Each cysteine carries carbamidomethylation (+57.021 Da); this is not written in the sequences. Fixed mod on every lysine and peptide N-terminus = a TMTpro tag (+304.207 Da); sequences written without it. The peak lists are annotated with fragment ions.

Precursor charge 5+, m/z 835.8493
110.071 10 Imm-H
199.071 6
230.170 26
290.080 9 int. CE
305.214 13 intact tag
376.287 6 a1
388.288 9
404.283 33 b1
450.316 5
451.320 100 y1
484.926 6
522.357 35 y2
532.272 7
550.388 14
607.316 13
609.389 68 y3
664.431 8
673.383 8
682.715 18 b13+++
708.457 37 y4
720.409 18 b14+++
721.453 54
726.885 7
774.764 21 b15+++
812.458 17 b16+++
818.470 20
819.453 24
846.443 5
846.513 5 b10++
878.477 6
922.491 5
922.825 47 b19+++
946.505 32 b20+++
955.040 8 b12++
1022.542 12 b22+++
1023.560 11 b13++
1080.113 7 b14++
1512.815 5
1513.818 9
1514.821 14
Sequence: VPTISINKTEGCHIYLSEDALDCEIVSAK, 99%
Modifications: only the fixed ones; Formula: C164[13C]21H303N39[15N]6O58S2; Precursor mass error: -0.3 ppm; Intensity explained: 67%; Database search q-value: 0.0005; Protein: Adenylyl cyclase-associated protein 2 (CAP2, P40123); Order not fixed by the main ion series: P2-E10, G11-C12, S17-D19, L21-D22, C23-I25

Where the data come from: The material is from Homo sapiens. Protein cleavage by trypsin. The instrument was Orbitrap Exploris 480, and the fragmentation method was HCD.